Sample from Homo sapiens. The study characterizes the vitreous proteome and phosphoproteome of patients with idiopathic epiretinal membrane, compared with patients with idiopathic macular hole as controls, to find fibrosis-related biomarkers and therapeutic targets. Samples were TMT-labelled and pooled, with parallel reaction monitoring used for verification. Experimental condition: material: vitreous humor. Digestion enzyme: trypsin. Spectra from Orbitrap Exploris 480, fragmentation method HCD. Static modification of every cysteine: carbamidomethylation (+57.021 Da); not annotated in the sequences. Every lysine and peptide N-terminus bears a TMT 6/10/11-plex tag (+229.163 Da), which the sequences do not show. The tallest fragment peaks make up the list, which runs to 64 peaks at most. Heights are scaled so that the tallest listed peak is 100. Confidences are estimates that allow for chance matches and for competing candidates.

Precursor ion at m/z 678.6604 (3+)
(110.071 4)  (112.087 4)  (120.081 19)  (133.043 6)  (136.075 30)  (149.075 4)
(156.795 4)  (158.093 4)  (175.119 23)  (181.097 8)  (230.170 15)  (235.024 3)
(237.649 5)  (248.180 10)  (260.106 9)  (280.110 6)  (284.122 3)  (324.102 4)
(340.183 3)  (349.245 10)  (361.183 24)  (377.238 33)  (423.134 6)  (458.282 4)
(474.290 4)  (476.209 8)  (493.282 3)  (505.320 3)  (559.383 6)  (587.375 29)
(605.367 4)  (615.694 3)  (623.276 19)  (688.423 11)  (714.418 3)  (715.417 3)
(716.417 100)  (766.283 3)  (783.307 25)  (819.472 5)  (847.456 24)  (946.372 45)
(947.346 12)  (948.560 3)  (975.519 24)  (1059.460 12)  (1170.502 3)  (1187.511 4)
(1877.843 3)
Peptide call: FPLEMQIYCFDADR
Match confidence: 0.99
Precursor error: +0.2 ppm; Intensity explained: 85%; Cleavages seen: 12 of 13; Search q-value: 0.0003; Protein: Receptor-type tyrosine-protein phosphatase zeta (PTPRZ1, P23471)
Assigned peaks: 175.119 = y1+, 361.183 = y3+, 181.097 = y3++, 476.209 = y4+, 623.276 = y5+, 783.307 = y6+, 946.372 = y7+, 1059.460 = y8+, 1187.511 = y9+, 377.238 = b1+, 474.290 = b2+, 587.375 = b3+, 716.417 = b4+, 847.456 = b5+, 975.519 = b6+, 158.093 = y1-NH3+, 766.283 = y6-NH3+, 1170.502 = y9-NH3+, 349.245 = a1+, 559.383 = a3+, 688.423 = a4+, 260.106 = MQ internal, 324.102 = YC internal, 423.134 = CFD internal, 112.087 = immonium R-NH3, 120.081 = immonium F, 133.043 = immonium C(cam), 136.075 = immonium Y, 230.170 = cleaved tag